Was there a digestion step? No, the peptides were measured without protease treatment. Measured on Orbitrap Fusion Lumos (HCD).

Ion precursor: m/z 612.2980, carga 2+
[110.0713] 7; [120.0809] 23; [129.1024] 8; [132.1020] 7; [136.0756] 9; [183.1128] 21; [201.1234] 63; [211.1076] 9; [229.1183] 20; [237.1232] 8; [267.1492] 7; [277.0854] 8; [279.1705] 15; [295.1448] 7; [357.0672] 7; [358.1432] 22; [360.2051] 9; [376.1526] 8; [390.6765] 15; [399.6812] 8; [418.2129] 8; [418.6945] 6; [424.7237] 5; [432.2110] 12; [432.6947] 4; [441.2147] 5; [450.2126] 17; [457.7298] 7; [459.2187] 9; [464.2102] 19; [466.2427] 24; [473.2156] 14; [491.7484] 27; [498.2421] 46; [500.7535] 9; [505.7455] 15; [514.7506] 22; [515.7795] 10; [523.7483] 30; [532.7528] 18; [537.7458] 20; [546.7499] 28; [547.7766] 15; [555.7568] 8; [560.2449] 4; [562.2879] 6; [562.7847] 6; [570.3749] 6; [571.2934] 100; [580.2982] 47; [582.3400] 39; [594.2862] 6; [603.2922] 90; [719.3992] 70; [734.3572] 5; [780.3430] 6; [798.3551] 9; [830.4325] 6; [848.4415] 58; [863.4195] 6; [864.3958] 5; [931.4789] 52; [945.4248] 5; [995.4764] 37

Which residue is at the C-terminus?
Leucine or isoleucine, i.e. L/I.

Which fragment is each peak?
132.1020: y1
279.1705: y2
582.3400: y4
719.3992: y5
360.2051: y5++
848.4415: y6
424.7237: y6++
995.4764: y7
498.2421: y7++
547.7766: y8++
229.1183: b2
376.1526: b3
798.3551: b6
399.6812: b6++
945.4248: b7
473.2156: b7++
546.7499: b8++
830.4325: y6-H2O
931.4789: y7-CH4SO
466.2427: y7-CH4SO++
515.7795: y8-CH4SO++
211.1076: b2-H2O
358.1432: b3-H2O
734.3572: b6-CH4SO
780.3430: b6-H2O
390.6765: b6-H2O++
464.2102: b7-H2O++
537.7458: b8-H2O++
201.1234: a2
580.2982: parent-CH4SO++
603.2922: parent-H2O++
267.1492: int FF-CO
277.0854: int M[Oxidation]E
295.1448: int FF
110.0713: imm(H)
120.0809: imm(F)

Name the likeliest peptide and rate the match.
1) EVM[Oxidation]EHRFFL (confident, 99%)

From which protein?
RAC-beta serine/threonine-protein kinase (AKT2, P31751), residues 402 to 410.